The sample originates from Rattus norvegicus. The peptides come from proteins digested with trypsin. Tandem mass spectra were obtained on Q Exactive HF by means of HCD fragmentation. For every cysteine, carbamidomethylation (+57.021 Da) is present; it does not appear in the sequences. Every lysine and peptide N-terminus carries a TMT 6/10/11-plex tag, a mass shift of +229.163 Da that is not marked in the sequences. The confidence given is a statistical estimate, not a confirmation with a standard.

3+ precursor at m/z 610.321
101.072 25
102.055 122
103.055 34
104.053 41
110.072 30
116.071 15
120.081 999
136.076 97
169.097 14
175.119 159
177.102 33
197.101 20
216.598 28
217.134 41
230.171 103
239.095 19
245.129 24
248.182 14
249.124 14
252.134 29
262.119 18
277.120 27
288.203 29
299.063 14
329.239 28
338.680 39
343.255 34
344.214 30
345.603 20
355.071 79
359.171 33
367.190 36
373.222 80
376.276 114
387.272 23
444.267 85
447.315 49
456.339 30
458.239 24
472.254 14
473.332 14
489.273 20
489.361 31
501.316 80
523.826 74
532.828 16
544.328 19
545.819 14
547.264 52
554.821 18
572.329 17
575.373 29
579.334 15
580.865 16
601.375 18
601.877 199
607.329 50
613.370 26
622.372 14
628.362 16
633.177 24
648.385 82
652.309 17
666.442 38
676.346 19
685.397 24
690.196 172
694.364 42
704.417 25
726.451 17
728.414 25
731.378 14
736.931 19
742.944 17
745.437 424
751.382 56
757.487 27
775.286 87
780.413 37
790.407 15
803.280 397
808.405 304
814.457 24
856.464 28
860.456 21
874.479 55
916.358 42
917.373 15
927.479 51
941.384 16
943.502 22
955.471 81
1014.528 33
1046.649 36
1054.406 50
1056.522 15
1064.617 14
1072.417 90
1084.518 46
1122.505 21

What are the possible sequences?
VDYSGGFEPFNVLR - 99%

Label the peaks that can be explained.
102.055: immonium E, 120.081: immonium F, 136.076: immonium Y, 175.119: y1, 217.134: PF-CO internal, 230.171: intact tag, 245.129: PF internal, 249.124: FE-CO internal, 262.119: FN internal, 277.120: FE internal, 288.203: y2, 329.239: b1, 359.171: PFN internal, 373.222: y6^2+, 387.272: y3, 444.267: b2, 458.239: PFNV internal, 501.316: y4, 579.334: a3, 607.329: b3, 648.385: y5, 676.346: b4-H2O, 694.364: b4, 728.414: y6-NH3, 745.437: y6, 751.382: b5, 780.413: a6, 808.405: b6, 856.464: y7-H2O, 874.479: y7, 927.479: a7, 955.471: b7, 1056.522: a8, 1084.518: b8

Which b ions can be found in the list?
b1, b2, b3, b4, b5, b6, b7 and b8.

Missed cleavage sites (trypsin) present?
No, none.

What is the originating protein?
Double-strand break repair protein MRE11 (Mre11, Q9JIM0), residues 367 to 380.